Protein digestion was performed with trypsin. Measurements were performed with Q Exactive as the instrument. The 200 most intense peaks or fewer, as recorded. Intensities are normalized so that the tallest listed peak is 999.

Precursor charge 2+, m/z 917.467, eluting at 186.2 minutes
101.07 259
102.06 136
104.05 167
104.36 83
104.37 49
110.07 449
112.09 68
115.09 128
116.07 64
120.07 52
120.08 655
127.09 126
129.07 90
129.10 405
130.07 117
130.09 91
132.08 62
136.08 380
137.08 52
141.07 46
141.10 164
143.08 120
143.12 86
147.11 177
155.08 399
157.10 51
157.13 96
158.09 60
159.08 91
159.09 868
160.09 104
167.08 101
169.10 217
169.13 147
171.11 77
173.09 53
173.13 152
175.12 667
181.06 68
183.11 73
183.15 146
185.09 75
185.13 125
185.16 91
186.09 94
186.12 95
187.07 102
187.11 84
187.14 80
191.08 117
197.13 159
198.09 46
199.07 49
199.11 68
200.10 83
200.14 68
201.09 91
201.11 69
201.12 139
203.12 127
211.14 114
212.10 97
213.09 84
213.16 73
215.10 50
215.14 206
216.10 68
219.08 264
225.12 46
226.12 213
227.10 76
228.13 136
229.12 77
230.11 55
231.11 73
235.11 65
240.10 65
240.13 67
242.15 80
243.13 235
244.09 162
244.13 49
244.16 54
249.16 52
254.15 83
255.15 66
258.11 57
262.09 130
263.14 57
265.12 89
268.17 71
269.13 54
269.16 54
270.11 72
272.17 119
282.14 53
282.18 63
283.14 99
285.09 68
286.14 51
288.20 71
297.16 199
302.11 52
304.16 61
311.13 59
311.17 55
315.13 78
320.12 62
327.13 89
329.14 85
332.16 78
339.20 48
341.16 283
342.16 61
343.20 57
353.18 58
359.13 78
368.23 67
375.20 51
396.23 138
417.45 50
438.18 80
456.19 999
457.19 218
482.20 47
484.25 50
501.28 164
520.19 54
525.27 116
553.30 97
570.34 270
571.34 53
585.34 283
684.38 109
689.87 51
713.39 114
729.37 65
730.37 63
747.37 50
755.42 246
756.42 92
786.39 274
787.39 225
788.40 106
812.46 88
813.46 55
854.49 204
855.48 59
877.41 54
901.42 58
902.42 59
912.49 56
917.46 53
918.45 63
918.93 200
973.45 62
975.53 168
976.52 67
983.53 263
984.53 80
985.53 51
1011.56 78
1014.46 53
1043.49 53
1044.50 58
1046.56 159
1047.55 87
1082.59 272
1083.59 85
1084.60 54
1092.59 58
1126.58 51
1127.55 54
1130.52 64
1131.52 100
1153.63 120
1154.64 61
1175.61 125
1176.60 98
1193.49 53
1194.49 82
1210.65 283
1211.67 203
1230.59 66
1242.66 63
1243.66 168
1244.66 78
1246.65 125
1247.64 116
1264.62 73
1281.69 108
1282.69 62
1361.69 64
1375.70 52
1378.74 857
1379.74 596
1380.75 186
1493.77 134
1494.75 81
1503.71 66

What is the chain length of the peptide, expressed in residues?
Residue count: 18.

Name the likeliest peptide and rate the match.
PGWDPAGAVEVANPANLR 99%

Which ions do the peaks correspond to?
102.06  imm E
112.09  imm R-NH3
127.09  a2+
155.08  b2+
158.09  y1-NH3+
159.09  imm W
160.09  imm W isotope
175.12  y1+
200.10  internal AGA
226.12  internal PAG
228.13  internal GAV
283.14  internal ANP
288.20  y2+
297.16  internal PAGA
341.16  b3+
342.16  b3+ isotope
359.13  internal GWD
438.18  b4-H2O+
456.19  b4+
457.19  b4+ isotope
525.27  internal PAGAVE
553.30  y5-NH3+
570.34  y5+
571.34  y5+ isotope
684.38  y6+
689.87  y14++
755.42  y7+
756.42  y7+ isotope
854.49  y8+
983.53  y9+
984.53  y9+ isotope
985.53  y9+ 2nd isotope
1082.59  y10+
1083.59  y10+ isotope
1153.63  y11+
1154.64  y11+ isotope
1210.65  y12+
1281.69  y13+
1282.69  y13+ isotope
1378.74  y14+
1379.74  y14+ isotope
1380.75  y14+ 2nd isotope
1493.77  y15+

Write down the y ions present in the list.
y1, y2, y5, y6, y7, y8, y9, y10, y11, y12, y13, y14 and y15.

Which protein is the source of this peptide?
Bifunctional protein PutA (putA, A0A0H3LL36), residues 649 to 666.

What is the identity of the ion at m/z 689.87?
The identity of the m/z 689.87 peak is y14++: the last 14 residues (PAGAVEVANPANLR), charge 2+.